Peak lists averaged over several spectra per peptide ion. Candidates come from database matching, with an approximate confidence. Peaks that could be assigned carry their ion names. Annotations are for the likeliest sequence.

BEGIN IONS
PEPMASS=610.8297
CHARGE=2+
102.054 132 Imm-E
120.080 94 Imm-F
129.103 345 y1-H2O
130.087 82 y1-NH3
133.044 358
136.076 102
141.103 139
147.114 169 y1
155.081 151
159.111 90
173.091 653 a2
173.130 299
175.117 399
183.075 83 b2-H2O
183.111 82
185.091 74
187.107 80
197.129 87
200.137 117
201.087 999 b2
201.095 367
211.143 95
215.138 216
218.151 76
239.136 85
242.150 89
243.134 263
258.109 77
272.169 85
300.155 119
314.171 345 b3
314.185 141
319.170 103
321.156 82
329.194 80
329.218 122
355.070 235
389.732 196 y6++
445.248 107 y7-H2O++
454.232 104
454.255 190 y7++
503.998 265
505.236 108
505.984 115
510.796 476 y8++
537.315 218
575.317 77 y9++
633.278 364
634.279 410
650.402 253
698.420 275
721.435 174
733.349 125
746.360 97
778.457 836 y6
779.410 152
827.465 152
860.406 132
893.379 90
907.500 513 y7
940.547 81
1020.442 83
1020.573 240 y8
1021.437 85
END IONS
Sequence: AELEKIFQDK
Confidence: 0.99
Chemical formula: C55H89N13O18
Bond coverage: 5 of 9
From protein: Pericentrin (PCNT, O95613)
Protein's organism: Homo sapiens
Order taken from the database: K5-D9

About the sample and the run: In terms of species, the sample is from Homo sapiens. Dissociation method: HCD.